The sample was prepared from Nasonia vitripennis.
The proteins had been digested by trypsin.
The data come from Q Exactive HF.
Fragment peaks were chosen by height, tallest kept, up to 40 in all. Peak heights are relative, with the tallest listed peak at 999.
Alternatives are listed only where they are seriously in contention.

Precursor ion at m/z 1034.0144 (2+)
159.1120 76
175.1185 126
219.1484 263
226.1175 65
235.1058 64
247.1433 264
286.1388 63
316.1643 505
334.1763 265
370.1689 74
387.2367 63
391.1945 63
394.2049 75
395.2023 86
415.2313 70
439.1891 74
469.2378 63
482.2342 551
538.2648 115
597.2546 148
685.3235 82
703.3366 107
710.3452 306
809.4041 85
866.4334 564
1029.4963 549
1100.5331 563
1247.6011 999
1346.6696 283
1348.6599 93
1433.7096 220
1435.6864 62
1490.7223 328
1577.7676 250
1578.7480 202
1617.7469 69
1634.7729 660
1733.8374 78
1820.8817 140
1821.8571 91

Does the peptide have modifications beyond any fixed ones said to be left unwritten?
None.

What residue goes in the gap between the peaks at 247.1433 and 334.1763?
Between the peaks lies a gap of 87.0330, matching serine (S), for which the residue mass is 87.0320.

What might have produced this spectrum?
- VFSVGSGSVFAYGVLDSGYR	firm, 99%

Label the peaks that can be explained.
y1 175.1185, y3 395.2023, y4 482.2342, y5 597.2546, y6 710.3452, y8 866.4334, y9 1029.4963, y10 1100.5331, y11 1247.6011, y12 1346.6696, y13 1433.7096, y14 1490.7223, y15 1577.7676, y16 1634.7729, y17 1733.8374, y18 1820.8817, b2 247.1433, b3 334.1763, y16-NH3 1617.7469, b3-H2O 316.1643, b4-H2O 415.2313, b8-H2O 703.3366, a2 219.1484, internal FS 235.1058, internal FSVG 391.1945

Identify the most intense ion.
m/z 1247.6011 is due to y11, that is, the last 11 residues (FAYGVLDSGYR), charge 1+.